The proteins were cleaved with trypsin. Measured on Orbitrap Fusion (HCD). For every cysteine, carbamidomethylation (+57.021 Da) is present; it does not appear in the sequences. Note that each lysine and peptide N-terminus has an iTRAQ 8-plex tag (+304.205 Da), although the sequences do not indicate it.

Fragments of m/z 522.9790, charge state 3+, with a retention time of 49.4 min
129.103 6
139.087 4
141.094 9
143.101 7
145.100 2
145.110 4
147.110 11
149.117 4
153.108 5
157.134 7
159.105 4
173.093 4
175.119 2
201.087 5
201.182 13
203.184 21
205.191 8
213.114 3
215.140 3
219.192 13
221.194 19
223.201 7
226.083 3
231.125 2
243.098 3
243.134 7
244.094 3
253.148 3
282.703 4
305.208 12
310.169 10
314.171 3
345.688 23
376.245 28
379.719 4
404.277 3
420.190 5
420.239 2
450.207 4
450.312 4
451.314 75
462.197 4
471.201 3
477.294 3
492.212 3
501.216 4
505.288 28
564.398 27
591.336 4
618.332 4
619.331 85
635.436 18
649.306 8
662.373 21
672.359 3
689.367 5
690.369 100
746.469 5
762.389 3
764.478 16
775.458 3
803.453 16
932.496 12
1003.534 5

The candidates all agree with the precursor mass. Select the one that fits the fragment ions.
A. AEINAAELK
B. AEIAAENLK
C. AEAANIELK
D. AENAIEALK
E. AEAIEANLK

Candidate D. Matched b and y ions per candidate: 8 for A, 6 for B, 6 for C, 12 for D and 6 for E.

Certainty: confident
Ions assigned:
m/z 173.093: EA-CO internal
m/z 201.087: EA internal
m/z 215.140: IE-CO internal
m/z 226.083: EN-H2O internal
m/z 243.134: IE internal
m/z 244.094: EN internal
m/z 282.703: y2²⁺
m/z 314.171: AIE internal
m/z 376.245: b1
m/z 451.314: y1
m/z 477.294: a2
m/z 505.288: b2
m/z 564.398: y2
m/z 591.336: a3
m/z 619.331: b3
m/z 635.436: y3
m/z 662.373: a4
m/z 672.359: b4-H2O
m/z 690.369: b4
m/z 746.469: y4-H2O
m/z 764.478: y4
m/z 775.458: a5
m/z 803.453: b5
m/z 932.496: b6
m/z 1003.534: b7